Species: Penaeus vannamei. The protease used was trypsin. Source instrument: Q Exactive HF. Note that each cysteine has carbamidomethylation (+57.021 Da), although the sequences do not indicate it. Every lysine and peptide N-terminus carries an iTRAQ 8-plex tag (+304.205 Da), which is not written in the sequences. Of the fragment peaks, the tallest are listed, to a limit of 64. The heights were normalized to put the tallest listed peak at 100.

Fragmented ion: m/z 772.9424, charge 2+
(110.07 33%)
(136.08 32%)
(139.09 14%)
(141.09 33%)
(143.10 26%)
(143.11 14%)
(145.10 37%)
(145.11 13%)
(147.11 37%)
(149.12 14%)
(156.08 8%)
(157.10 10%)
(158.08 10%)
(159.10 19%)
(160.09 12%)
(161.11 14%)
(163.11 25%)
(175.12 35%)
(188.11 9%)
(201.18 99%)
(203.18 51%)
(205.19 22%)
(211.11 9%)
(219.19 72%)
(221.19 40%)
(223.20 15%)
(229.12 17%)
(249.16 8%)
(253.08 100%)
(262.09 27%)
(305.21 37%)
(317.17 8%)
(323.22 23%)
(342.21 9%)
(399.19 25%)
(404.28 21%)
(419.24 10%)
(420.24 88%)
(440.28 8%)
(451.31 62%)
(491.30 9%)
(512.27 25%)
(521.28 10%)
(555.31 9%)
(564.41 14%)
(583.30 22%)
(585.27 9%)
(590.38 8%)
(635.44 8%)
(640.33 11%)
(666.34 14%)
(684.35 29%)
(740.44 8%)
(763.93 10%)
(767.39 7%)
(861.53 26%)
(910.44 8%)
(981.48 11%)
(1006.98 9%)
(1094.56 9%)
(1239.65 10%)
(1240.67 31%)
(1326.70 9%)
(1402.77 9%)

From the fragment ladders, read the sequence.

Taking the precursor at m/z 772.9424 with its charge of 2+, we get a neutral mass of 1543.870 Da.

y series from the C-terminal end, starting value H2O + H+ (19.018):
y1 451.31: +432.29 = K(+304.21)
y2 564.41: +113.10 = L/I
y3 635.44: +71.03 = A
y5 861.53: +226.09 = maybe E + P; order not shown
Taking the last y ion from MH+ leaves 683.35 = a gap, left open

Reading from the N-terminal end, the b series starts at a proton (1.007):
b1 420.24: +419.23 = D with the terminal +304.21
b2 583.30: +163.06 = Y
b3 684.35: +101.05 = T
b5 910.44: +226.09 = maybe E + P; order not shown
b6 981.48: +71.04 = A
b7 1094.56: +113.08 = L/I
The gap from the last b ion to the whole peptide (MH+, less water) is 432.31, which corresponds to K(+304.21)

Partial sequence: DYT[226.09]ALK. I and L are not distinguished.

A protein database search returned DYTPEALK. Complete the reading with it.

The gap of 226.09 is PE, calculated 226.095.
Total: 1543.871 Da calculated, 1543.870 Da from the precursor.

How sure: almost certain, 99%
Peaks accounted for:
136.08  imm(Y)
399.19  internal-TPEA
420.24  b_1
451.31  y_1
555.31  a_2
564.41  y_2
583.30  b_2
635.44  y_3
666.34  b_3-H2O
684.35  b_3
763.93  prec-H2O²⁺
861.53  y_5
910.44  b_5
981.48  b_6
1094.56  b_7